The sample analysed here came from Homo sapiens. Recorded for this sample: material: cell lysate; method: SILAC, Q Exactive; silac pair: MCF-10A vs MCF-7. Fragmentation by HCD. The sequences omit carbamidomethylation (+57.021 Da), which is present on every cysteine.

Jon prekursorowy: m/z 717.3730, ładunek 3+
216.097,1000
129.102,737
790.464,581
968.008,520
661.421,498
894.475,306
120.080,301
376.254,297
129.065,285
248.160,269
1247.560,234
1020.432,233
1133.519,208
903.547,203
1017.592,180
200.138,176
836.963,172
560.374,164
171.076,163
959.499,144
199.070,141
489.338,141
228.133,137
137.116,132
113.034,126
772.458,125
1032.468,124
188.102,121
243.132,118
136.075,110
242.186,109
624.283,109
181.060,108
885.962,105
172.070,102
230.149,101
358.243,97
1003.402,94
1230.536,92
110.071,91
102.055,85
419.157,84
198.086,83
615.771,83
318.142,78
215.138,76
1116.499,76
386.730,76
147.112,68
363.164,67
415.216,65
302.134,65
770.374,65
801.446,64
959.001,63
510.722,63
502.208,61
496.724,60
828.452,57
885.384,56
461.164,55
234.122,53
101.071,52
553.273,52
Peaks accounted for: [(102.055, "imm. E"), (120.080, "imm. F"), (129.102, "y1-H2O"), (147.112, "y1"), (188.102, "a2"), (198.086, "b2-H2O"), (199.070, "b2-NH3"), (200.138, "int LN-CO"), (215.138, "int IE-CO"), (216.097, "b2"), (228.133, "int LN"), (230.149, "y2-H2O"), (242.186, "int IK"), (243.132, "int IE"), (248.160, "y2"), (302.134, "int ETA"), (358.243, "y3-H2O"), (363.164, "b3"), (376.254, "y3"), (386.730, "y7-H2O^2"), (415.216, "int IETA"), (461.164, "b4-NH3"), (489.338, "y4"), (502.208, "b9-NH3^2"), (510.722, "b9^2"), (560.374, "y5"), (615.771, "b11-NH3^2"), (624.283, "b11^2"), (661.421, "y6"), (772.458, "y7-H2O"), (790.464, "y7"), (801.446, "y14^2"), (828.452, "y15-NH3^2"), (836.963, "y15^2"), (885.962, "y16-NH3^2"), (894.475, "y16^2"), (903.547, "y8"), (959.001, "y17-H2O^2"), (959.499, "y17-NH3^2"), (968.008, "y17^2"), (1003.402, "b9-NH3"), (1017.592, "y9"), (1020.432, "b9"), (1116.499, "b10-NH3"), (1133.519, "b10"), (1230.536, "b11-NH3"), (1247.560, "b11")]
Assignment: TNFDAERDALNIETAIKTK 0.99
Mods: none | Elemental formula: C92H152N26O33 | Calculated monoisotopic mass: 2149.1015 Da | Mass error: -2.0 ppm | Share of listed intensity explained: 83% | Residues whose order the peaks leave open: T1-N2, E6-A9